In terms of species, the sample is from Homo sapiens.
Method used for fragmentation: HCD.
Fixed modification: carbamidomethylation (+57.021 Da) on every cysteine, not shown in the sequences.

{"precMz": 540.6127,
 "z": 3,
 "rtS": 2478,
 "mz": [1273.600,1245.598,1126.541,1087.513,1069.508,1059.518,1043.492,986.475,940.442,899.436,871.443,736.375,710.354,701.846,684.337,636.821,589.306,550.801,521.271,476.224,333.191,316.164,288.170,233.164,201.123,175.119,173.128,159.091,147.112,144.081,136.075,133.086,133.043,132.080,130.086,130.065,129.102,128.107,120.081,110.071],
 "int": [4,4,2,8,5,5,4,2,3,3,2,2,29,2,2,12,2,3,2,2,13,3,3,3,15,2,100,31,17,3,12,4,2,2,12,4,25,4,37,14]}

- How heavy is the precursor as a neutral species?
  By the relation M = (m/z − 1.00728) × 3, M is 1618.816 Da.

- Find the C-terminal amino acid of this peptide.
  K, that is, lysine.

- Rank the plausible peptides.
  - SLFGDRIFYSTWK (confidence 99%)

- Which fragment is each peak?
  173.13 is a2; 120.08 is Imm-F; 159.09 is Imm-W; 710.35 is y11++; 129.10 is y1-H2O; 147.11 is y1; 201.12 is b2; 333.19 is y2; 136.08 is Imm-Y; 636.82 is y10++; 130.09 is y1-NH3; 550.80 is y8++; 316.16 is y2-NH3; 476.22 is FGDR internal; 521.27 is y4; 684.34 is y5; 701.85 is y11-NH3++

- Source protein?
  Pro-epidermal growth factor (EGF, P01133), residues 253 to 265.

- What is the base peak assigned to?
  You are looking at a2 at m/z 173.128, which corresponds to the first 2 residues (SL), charge 1+, minus CO.

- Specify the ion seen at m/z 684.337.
  Ion: y5. m/z: 684.337. Corresponds to the last 5 residues (YSTWK), charge 1+.